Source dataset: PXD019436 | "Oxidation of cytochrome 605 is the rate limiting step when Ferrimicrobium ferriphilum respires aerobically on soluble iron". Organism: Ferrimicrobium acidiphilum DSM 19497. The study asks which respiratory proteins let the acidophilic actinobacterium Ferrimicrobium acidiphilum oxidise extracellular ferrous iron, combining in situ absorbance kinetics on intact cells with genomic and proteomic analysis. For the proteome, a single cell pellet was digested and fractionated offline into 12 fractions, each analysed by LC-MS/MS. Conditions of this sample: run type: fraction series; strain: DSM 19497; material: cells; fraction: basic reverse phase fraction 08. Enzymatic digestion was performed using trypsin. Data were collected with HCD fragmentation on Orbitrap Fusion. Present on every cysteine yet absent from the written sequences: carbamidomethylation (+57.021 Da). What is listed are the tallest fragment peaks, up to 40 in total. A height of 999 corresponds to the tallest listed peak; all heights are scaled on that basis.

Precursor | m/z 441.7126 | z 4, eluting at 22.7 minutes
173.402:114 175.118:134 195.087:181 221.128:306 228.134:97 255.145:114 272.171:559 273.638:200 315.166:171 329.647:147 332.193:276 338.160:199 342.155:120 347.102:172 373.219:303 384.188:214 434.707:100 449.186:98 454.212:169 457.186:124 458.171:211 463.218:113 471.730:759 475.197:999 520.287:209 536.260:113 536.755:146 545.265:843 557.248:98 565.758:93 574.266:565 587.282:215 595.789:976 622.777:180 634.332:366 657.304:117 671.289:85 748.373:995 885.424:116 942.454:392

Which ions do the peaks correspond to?
175.118,y1
195.087,int(GH)
255.145,y2-NH3
272.171,y2
315.166,b3
329.647,b6-NH3++
338.160,b6++
342.155,int(FGH)
347.102,int(GEC)
373.219,y3
434.707,y7-NH3++
457.186,b4-H2O
458.171,b4-NH3
463.218,y8-NH3++
471.730,y8++
475.197,b4
520.287,y4
536.260,y9-H2O++
536.755,y9-NH3++
545.265,y9++
565.758,b10++
574.266,b5
595.789,y10++
622.777,b11++
634.332,y5
657.304,b6-H2O
748.373,y6
885.424,y7
942.454,y8

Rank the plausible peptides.
KGECVTFGHNNFTPR (high)

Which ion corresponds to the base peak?
Identity of m/z 475.197: b4 - the first 4 residues (KGEC), charge 1+.

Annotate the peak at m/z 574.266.
m/z 574.266 = b5; the first 5 residues (KGECV), charge 1+.